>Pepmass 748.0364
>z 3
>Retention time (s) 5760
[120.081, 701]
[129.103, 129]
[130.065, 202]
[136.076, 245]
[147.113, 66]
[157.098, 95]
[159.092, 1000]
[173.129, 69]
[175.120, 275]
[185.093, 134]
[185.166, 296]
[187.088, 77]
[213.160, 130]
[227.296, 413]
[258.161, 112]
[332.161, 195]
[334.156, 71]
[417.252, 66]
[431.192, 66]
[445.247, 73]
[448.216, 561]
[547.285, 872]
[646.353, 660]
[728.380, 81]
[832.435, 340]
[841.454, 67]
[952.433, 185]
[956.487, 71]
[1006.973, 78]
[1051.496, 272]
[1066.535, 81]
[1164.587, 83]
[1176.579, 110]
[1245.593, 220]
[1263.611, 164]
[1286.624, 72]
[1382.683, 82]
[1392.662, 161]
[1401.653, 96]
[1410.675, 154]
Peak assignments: 175.120 y1; 448.216 y4; 547.285 y5; 646.353 y6; 832.435 y7; 1066.535 y9; 1286.624 y11; 1401.653 y12; 213.160 b2; 728.380 b6; 841.454 b7; 956.487 b8; 1176.579 b10; 1263.611 b11; 1410.675 b12; 431.192 y4-NH3; 1006.973 y17-NH3++; 1245.593 b11-H2O; 1392.662 b12-H2O; 185.166 a2; 1382.683 a12; 129.103 internal-VG-CO; 157.098 internal-VG; 334.156 internal-FW; 120.081 Imm-F; 136.076 Imm-Y; 159.092 Imm-W
Proposed sequence: IVQSYHLDGYSFWVVGTDR 99%
Molecular formula: C104H148N26O30 | Monoisotopic mass: 2241.0855 Da | Error: +0.8 ppm | Backbone bonds with an ion: 11 of 18

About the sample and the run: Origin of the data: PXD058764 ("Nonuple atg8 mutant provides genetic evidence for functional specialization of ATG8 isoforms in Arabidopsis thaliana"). Organism: Arabidopsis thaliana. The sample: strain: Col-0; material: seedlings, 7-day-old; extract: streptavidin pull-down of biotinylated proteins, on-bead trypsin digest. Digestion: trypsin. Fragment spectra were generated by HCD and measured on Orbitrap Exploris 480.